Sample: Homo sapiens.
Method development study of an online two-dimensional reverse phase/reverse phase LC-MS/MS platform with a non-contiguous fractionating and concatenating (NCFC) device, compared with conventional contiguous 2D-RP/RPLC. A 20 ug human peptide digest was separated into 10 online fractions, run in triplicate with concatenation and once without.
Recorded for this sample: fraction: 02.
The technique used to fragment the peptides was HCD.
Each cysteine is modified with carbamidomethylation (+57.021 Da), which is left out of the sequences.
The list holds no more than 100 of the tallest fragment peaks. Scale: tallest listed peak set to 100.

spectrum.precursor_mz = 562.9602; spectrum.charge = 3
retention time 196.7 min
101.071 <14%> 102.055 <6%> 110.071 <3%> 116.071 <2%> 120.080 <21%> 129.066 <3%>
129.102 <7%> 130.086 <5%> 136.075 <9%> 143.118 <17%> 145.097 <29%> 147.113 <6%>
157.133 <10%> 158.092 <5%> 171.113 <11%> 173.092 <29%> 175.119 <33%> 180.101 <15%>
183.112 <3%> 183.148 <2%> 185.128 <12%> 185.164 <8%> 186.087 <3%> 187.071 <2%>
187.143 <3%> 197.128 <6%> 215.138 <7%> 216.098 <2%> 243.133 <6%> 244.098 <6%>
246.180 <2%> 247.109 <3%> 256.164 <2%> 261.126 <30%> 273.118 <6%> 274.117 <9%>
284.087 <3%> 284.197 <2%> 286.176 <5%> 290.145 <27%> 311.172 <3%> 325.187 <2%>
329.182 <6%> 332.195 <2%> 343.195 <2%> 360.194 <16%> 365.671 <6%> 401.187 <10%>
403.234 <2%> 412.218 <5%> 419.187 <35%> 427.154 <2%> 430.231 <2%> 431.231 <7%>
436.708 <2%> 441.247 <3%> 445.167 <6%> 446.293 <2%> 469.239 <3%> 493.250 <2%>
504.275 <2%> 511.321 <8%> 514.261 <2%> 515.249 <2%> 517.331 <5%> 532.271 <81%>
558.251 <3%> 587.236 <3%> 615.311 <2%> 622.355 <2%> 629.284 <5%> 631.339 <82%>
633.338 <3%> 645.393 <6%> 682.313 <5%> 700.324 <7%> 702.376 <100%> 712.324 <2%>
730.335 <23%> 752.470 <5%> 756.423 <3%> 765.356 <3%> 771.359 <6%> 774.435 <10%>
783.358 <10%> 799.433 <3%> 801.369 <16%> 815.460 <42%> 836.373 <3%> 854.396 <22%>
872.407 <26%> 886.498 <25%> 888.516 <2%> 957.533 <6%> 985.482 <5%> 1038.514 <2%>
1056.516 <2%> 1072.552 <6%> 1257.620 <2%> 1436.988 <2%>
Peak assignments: 702.38 is y6, 631.34 is y5, 532.27 is y4, 815.46 is y7, 419.19 is y3, 175.12 is y1, 173.09 is b2, 145.10 is a2, 290.15 is y2, 872.41 is b10, 886.50 is y8, 730.34 is b8, 854.40 is b10-H2O, 143.12 is LG-CO internal, 801.37 is b9, 101.07 is imm. Q, 185.13 is AL internal, 171.11 is LG internal, 157.13 is AL-CO internal, 783.36 is b9-H2O, 215.14 is LE-CO internal, 273.12 is y2-NH3, 1072.55 is y10, 102.06 is imm. E, 957.53 is y9, 329.18 is ALGS internal, 243.13 is LE internal, 286.18 is b3, 412.22 is b5-H2O, 985.48 is b11, 158.09 is y1-NH3, 469.24 is b6-H2O, 186.09 is GQ internal, 515.25 is y4-NH3, 1038.51 is b12-H2O, 712.32 is b8-H2O, 615.31 is b7, 343.20 is b4, 284.20 is LAV internal, 187.07 is DA internal, 430.23 is b5, 256.16 is AAL internal, 325.19 is b4-H2O, 514.26 is y4-H2O
Putative peptide: TALGSGQDAALAVLEDR
Posterior probability: 0.99
Explained intensity: 71% | Taxon: Homo sapiens | Precursor neutral mass: 1685.859 Da | Order taken from the database: T1-A2, G6-Q7